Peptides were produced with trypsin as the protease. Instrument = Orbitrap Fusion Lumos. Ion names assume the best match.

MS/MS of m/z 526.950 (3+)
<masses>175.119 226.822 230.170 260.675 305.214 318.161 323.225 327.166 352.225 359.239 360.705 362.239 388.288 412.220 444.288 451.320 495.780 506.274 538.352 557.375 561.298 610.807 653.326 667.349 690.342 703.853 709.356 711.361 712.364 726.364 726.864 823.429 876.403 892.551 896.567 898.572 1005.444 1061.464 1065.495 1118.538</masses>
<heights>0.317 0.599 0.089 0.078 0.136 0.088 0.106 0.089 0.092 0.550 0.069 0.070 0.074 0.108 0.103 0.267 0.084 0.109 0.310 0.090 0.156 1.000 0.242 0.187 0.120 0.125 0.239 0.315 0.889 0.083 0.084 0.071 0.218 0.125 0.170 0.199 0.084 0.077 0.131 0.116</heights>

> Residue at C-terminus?
R, arginine.

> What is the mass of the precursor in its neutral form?
1577.828 Da, found by subtracting 1.00728 from the m/z and multiplying the difference by 3.

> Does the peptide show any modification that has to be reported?
Yes, the peptide has a TMTpro tag on the N-terminus.

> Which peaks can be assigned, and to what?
{"610.807": "b8++", "359.239": "y3", "175.119": "y1", "876.403": "y8", "667.349": "b9++", "561.298": "y5", "305.214": "whole tag", "690.342": "y6", "1118.538": "y10", "352.225": "b3++", "557.375": "b2-NH3", "1005.444": "y9"}

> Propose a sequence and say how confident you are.
(+304.21)-RLEGEESDLAR, high

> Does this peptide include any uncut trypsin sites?
Missed cleavages: 1; C-terminal to R1.

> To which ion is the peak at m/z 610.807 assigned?
m/z 610.807: b8++, the first 8 residues (RLEGEESD), charge 2+.